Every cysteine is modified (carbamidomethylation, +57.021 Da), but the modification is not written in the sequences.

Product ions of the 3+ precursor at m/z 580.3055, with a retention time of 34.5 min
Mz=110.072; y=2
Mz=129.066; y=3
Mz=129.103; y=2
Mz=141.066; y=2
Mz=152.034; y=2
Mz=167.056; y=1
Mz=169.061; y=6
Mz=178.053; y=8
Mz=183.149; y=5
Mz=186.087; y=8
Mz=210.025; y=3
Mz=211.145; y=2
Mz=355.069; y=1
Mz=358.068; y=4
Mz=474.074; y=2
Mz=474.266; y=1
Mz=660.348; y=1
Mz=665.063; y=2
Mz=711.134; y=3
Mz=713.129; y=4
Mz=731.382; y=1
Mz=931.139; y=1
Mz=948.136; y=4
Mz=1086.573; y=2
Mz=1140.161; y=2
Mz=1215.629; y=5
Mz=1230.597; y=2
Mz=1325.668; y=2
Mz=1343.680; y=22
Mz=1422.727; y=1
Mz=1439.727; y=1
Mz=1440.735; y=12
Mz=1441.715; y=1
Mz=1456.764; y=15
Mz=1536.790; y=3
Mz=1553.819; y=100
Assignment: GQPLQERAQAWGERL (99%)
Modifications: none
Error: +2.1 ppm
Intensity explained: 74%
Cleavages seen: 8 of 14
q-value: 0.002
Organism: Homo sapiens
What each peak is:
y_4+ 474.266
y_5+ 660.348
y_6+ 731.382
y_9+ 1086.573
y_10+ 1215.629
y_11+ 1343.680
y_12+ 1456.764
y_13+ 1553.819
b_2+ 186.087
y_11-H2O+ 1325.668
y_12-NH3+ 1439.727
y_13-NH3+ 1536.790
b_2-NH3+ 169.061
internal-PL-CO 183.149
internal-PL 211.145

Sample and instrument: Organism(s): Homo sapiens. Digestion protocol: none (no protease). The instrument in this experiment was Q Exactive.